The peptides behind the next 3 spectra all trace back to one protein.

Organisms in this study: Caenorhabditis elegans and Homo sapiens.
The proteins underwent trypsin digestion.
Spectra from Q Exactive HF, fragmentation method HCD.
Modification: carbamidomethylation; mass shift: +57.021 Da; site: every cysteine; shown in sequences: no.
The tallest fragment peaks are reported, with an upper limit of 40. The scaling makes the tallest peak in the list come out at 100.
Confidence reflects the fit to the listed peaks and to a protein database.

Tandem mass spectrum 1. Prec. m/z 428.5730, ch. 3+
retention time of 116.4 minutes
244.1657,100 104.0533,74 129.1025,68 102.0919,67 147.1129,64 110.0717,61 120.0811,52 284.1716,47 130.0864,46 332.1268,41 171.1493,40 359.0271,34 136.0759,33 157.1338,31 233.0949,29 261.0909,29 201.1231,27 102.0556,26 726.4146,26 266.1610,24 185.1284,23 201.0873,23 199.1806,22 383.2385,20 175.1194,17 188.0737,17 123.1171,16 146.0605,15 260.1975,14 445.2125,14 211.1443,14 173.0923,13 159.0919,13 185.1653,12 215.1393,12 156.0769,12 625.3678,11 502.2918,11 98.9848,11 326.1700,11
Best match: MEALITELVHK (very high, 99%)
Matched peaks:
102.0556 → immonium E
104.0533 → immonium M
110.0717 → immonium H
129.1025 → y(1)-H2O
130.0864 → y(1)-NH3
147.1129 → y(1)
233.0949 → a(2)
261.0909 → b(2)
266.1610 → y(2)-H2O
284.1716 → y(2)
332.1268 → b(3)
383.2385 → y(3)
445.2125 → b(4)
625.3678 → y(5)
726.4146 → y(6)

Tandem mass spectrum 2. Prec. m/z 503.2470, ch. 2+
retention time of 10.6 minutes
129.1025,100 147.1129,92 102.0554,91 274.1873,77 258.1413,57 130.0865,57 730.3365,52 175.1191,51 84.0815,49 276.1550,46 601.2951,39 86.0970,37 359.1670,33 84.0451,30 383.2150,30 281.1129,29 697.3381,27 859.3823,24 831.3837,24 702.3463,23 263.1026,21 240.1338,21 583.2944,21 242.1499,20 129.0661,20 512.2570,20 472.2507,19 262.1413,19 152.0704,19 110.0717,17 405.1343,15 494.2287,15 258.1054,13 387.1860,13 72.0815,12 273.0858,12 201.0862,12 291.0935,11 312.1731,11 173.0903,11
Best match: RSDLEEEK (very high, 99%)
Matched peaks:
84.0451 → immonium E-H2O
84.0815 → immonium K-NH3
86.0970 → immonium L/I
102.0554 → immonium E
129.1025 → y(1)-H2O
130.0865 → y(1)-NH3
147.1129 → y(1)
258.1413 → y(2)-H2O
276.1550 → y(2)
359.1670 → b(3)
387.1860 → y(3)-H2O
472.2507 → b(4)
601.2951 → b(5)
702.3463 → a(6)
730.3365 → b(6)
831.3837 → a(7)
859.3823 → b(7)

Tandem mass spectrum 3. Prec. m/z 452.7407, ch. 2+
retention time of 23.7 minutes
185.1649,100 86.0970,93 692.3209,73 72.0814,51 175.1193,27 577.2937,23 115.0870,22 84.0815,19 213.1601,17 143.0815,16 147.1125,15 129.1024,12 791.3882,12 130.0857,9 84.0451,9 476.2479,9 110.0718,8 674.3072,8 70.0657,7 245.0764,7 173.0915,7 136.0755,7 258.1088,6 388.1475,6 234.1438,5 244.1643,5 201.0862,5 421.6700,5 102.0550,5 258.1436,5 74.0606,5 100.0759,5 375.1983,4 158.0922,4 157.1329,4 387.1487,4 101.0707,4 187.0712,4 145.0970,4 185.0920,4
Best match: LVDTTAER (very high, 99%)
Matched peaks:
72.0814 → immonium V
74.0606 → immonium T
84.0451 → immonium E-H2O
86.0970 → immonium L/I
102.0550 → immonium E
145.0970 → TA-CO internal
158.0922 → y(1)-NH3
173.0915 → TA internal
175.1193 → y(1)
185.1649 → a(2)
201.0862 → AE internal
213.1601 → b(2)
375.1983 → y(3)
476.2479 → y(4)
577.2937 → y(5)
674.3072 → y(6)-H2O
692.3209 → y(6)
791.3882 → y(7)

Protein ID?
Dynein heavy chain, cytoplasmic (dhc-1, Q19020, Caenorhabditis elegans).